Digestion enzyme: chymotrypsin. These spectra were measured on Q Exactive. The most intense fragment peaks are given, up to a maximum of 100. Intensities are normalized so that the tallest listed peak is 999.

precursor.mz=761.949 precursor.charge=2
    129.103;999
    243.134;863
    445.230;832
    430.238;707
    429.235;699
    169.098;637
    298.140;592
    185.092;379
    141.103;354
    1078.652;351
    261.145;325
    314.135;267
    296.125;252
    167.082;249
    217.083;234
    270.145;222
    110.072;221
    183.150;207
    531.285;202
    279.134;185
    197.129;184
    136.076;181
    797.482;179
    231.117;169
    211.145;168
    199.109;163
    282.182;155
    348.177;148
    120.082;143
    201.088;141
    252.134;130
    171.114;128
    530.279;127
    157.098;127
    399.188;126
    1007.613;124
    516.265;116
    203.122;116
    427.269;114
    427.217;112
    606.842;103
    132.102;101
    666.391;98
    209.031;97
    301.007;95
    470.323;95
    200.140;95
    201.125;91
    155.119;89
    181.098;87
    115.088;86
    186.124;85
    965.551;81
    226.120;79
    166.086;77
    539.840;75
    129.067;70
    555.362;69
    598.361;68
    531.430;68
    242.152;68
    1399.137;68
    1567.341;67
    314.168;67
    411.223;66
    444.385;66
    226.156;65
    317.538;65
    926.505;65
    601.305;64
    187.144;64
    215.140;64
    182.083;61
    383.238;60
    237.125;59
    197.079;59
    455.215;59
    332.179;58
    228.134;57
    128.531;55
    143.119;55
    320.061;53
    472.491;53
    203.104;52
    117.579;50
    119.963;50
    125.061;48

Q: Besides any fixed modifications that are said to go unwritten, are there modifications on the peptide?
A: Modifications to report: none.

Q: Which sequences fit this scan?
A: {"KAAGVKEIPLAPSEL": "99%"}

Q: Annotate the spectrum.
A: 132.102 y1, 200.140 b2, 228.134 int. AGV, 243.134 y2-H2O, 261.145 y2, 282.182 int. PLA, 296.125 int. PSE-H2O, 314.135 int. PSE, 348.177 y3, 427.217 y4-H2O, 427.269 b5, 445.230 y4, 516.265 y5, 539.840 b11²⁺, 555.362 b6, 598.361 y11²⁺, 666.391 b7-H2O, 797.482 b8, 1007.613 b10, 1078.652 b11

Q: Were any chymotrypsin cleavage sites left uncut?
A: 1: after L10.

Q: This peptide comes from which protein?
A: DNA-directed RNA polymerase subunit beta (rpoB, A0A0K2GAJ6), residues 286 to 300.

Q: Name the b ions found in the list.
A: b2, b5, b6, b8, b10 and b11.